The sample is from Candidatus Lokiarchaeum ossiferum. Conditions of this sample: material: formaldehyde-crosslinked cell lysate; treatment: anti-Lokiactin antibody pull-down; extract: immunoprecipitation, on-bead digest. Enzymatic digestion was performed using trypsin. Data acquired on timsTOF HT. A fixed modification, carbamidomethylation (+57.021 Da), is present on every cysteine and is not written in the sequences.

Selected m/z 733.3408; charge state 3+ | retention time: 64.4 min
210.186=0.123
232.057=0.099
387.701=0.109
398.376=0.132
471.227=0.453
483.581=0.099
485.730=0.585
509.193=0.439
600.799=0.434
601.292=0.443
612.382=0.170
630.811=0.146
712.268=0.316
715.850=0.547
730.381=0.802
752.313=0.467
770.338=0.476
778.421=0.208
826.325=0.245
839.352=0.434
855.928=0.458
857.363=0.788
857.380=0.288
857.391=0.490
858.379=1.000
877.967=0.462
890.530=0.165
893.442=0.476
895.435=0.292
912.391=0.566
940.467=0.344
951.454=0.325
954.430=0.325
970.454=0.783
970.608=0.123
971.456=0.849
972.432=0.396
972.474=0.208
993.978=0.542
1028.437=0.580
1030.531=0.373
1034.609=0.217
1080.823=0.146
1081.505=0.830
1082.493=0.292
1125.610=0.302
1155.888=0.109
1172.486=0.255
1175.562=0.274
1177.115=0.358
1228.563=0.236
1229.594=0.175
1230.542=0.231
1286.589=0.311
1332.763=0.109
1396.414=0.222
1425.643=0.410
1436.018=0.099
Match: DILDHALDMGFISEEMYAK [good]
Modified residues: none
Formula: C97H148N22O32S2
Monoisotopic mass: 2197.0071 Da
Share of listed intensity explained: 29%
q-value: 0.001
Taxon: Candidatus Lokiarchaeum
Annotation:
485.730 → y8(2+)
752.313 → y6-H2O
770.338 → y6
778.421 → b7
839.352 → y7-H2O
857.363 → y7
893.442 → b8
970.454 → y8
971.456 → y8 iso1
1081.505 → b10
1228.563 → b11